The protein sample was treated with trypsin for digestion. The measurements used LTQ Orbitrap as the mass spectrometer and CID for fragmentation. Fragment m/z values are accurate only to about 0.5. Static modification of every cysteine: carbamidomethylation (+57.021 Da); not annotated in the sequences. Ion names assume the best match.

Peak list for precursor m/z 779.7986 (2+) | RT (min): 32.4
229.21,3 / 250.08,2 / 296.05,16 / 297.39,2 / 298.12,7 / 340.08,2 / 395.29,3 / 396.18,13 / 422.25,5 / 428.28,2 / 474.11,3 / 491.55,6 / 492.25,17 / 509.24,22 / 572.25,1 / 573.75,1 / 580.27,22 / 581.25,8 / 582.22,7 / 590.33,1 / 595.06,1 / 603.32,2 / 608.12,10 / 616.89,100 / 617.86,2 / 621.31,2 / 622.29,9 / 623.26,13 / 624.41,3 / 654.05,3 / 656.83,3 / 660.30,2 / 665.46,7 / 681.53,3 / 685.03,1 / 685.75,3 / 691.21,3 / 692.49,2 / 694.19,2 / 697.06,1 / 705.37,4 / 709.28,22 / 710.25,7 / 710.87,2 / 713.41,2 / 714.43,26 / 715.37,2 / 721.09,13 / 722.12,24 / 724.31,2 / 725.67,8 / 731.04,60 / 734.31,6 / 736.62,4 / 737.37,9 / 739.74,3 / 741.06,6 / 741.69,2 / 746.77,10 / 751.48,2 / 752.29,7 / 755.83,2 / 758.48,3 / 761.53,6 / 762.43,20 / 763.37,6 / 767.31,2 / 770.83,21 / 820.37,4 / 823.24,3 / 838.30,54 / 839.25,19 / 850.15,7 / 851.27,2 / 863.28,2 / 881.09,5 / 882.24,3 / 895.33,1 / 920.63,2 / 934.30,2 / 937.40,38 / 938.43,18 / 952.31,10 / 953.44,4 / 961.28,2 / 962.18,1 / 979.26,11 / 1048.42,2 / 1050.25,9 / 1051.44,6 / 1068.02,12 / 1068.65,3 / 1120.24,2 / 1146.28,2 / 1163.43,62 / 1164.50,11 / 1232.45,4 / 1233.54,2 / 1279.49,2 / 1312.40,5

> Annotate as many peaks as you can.
422.25 y3, 509.24 y4, 580.27 y5, 709.28 y6, 838.30 y7, 937.40 y8, 1163.43 y10, 714.43 y12^2+, 229.21 b2, 396.18 b3, 622.29 b5, 850.15 b7, 979.26 b8, 1050.25 b9, 492.25 y4-NH3, 691.21 y6-H2O, 820.37 y7-H2O, 1232.45 y11-H3PO4, 1312.40 y11-H2O, 616.89 y11-H3PO4^2+, 298.12 b3-H3PO4, 395.29 b4-H3PO4, 623.26 b6-H3PO4, 752.29 b7-H3PO4, 952.31 b9-H3PO4, 731.04 prec-H3PO4^2+, 770.83 prec-H2O^2+, 581.25 y5 isotope, 624.41 b6-H3PO4 isotope, 710.25 y6 isotope, 839.25 y7 isotope, 851.27 b7 isotope, 938.43 y8 isotope, 953.44 b9-H3PO4 isotope, 1051.44 b9 isotope, 1164.50 y10 isotope, 1233.54 y11-H3PO4 isotope

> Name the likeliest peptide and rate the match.
MPS[Phospho]PEVEEASCSR
P(correct): 99%

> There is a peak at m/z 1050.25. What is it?
At m/z 1050.25 the ion is b9, which denotes the first 9 residues (MPSPEVEEA), charge 1+.